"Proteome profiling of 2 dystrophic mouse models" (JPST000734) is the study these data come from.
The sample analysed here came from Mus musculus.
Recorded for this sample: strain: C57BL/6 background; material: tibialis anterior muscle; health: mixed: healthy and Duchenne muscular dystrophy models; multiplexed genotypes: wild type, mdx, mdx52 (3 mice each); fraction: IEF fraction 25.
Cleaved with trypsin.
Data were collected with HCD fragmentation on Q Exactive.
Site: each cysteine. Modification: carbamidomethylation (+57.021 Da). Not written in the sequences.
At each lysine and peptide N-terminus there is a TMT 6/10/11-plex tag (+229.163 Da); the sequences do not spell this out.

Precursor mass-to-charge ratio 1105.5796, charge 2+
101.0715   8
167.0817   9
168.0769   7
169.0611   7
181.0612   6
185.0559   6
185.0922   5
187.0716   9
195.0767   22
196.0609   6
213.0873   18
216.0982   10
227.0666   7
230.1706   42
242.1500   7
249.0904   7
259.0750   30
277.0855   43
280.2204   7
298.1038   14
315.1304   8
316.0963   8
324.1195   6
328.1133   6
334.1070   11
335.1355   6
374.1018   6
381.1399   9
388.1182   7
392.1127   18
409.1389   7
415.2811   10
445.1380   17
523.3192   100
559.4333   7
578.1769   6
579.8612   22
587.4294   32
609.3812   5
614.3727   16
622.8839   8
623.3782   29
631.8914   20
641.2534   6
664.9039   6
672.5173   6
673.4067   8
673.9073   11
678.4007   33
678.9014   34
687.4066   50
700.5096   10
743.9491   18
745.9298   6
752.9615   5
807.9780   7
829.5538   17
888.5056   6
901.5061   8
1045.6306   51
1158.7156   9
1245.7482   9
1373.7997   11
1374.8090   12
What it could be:
1) KLETDISQIQGEM[+15.9949]ED, high, 90%
Theoretical neutral mass: 2209.1190 Da
Intensity explained: 47%
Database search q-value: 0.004
Observed mass: 2209.145 Da
Residues the ladder does not order: T4-D5, G11-D15
Fragment annotation: imm(Q) 101.0715 | tag ion 230.1706 | int. QGE 315.1304 | int. GEM[+15.9949]-18 316.0963 | int. GEM[+15.9949] 334.1070 | y(3)-18 392.1127 | a(1) 559.4333 | y(5)-18 578.1769 | b(1) 587.4294 | b(7)-18^2 614.3727 | b(7)^2 623.3782 | a(2) 672.5173 | b(8)-18^2 678.4007 | b(8)-18^2 M+1 678.9014 | b(8)^2 687.4066 | b(2) 700.5096 | b(9)^2 743.9491 | b(10)^2 807.9780 | b(3) 829.5538 | b(5) 1045.6306 | b(6) 1158.7156 | b(7) 1245.7482 | b(8) 1373.7997 | b(8) M+1 1374.8090